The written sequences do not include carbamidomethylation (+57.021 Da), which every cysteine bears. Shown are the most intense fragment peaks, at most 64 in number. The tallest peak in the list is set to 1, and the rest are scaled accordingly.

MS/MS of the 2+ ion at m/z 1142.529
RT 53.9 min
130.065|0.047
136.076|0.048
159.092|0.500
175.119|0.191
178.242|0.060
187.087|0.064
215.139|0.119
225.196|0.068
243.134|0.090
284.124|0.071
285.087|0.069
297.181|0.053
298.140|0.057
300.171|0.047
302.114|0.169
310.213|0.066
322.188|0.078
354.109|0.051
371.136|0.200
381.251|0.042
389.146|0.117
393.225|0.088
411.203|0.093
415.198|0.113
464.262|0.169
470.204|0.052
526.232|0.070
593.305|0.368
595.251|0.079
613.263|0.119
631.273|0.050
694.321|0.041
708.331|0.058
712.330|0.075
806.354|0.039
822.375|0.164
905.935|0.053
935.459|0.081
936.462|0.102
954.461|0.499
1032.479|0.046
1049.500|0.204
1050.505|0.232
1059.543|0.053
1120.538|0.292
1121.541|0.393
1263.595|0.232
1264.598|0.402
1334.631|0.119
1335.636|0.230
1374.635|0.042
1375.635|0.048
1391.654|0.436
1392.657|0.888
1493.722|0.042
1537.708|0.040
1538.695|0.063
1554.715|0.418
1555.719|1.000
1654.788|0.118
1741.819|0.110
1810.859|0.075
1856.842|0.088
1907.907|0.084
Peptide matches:
  ELWDSVYGAE(+14.02)ANINDEAAFR (90%)
Matched intensity: 54%; Bond coverage: 16 of 19; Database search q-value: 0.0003; Neutral mass: 2283.043 Da
Fragment ions: 175.12 (y1 +R), 322.19 (y2 +F), 393.23 (y3 +A), 464.26 (y4 +A), 593.31 (y5 +E), 708.33 (y6 +D), 822.38 (y7 +N), 935.46 (y8 +I), 1049.50 (y9 +N), 1120.54 (y10 +A), 1263.60 (y11 +E(+14.02)), 1334.63 (y12 +A), 1391.65 (y13 +G), 1554.72 (y14 +Y), 243.13 (b2 +EL), 631.27 (b5 +WDS), 1032.48 (y9-NH3), 1374.64 (y13-NH3), 411.20 (b3-H2O), 526.23 (b4-H2O), 613.26 (b5-H2O), 712.33 (b6-H2O), 215.14 (a2), 300.17 (LW internal), 302.11 (WD internal), 371.14 (WDS-H2O internal), 389.15 (WDS internal), 415.20 (LWD internal), 136.08 (immonium Y), 159.09 (immonium W), 1050.51 (y9 13C), 1121.54 (y10 13C), 1375.64 (y13-NH3 13C)

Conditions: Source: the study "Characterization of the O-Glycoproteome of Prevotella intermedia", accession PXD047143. Sample species: Prevotella intermedia ATCC 25611 = DSM 20706. Experimental condition: strain: ATCC 25611. The sample was digested using trypsin. Mass spectrometer: Orbitrap Fusion Lumos. Fragmentation method: HCD.